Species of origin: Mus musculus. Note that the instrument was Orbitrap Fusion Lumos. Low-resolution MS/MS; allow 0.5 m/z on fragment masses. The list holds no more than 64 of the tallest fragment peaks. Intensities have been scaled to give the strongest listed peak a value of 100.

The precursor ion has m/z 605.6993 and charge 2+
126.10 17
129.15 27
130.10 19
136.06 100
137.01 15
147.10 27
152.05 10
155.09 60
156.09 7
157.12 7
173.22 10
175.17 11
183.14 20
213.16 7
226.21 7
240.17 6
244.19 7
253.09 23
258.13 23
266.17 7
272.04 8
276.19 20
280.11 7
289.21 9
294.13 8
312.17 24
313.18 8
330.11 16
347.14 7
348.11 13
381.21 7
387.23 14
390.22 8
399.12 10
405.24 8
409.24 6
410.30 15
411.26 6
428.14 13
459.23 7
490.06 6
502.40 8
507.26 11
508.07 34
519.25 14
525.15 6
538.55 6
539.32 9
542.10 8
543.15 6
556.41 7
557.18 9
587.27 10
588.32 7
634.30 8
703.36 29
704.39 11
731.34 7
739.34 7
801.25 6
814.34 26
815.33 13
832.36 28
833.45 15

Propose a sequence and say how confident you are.
S(ph)LES(ph)DNEEK (99%)

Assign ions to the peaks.
147.10	y1
276.19	y2
405.24	y3
519.25	y4
634.30	y5
801.25	y6
410.30	b3
129.15	y1-H2O
258.13	y2-H2O
387.23	y3-H2O
703.36	y6-H3PO4
832.36	y7-H3PO4
183.14	b2-H3PO4
312.17	b3-H3PO4
253.09	a2
704.39	y6-H3PO4 13C
833.45	y7-H3PO4 13C